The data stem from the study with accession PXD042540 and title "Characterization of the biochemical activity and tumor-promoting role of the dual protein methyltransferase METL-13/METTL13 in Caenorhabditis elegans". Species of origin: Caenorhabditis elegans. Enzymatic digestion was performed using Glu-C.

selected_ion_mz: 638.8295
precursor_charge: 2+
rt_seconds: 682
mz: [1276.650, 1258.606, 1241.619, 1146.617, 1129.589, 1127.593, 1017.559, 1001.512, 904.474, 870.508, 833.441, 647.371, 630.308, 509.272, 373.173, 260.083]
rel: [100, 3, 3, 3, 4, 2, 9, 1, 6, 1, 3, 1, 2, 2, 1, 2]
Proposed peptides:
  MQLADAKTAAKE, probability 99%
Mods: none
Chemical formula: C53H93N15O19S
Theoretical neutral mass: 1275.6493 Da
Error: -3.8 ppm
Share of listed intensity explained: 89%
Backbone bonds with an ion: 6 of 11
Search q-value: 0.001
From protein: Methionine aminopeptidase 2 (map-2, H1UBK1)
Organism: Caenorhabditis elegans
Peak annotations: 1276.650 (parent), 1017.559 (y(10)), 904.474 (y(9)), 1129.589 (b(11)), 833.441 (y(8)), 1127.593 (y(11)-H2O), 630.308 (parent-NH3 2+), 647.371 (y(6)), 1001.512 (b(10))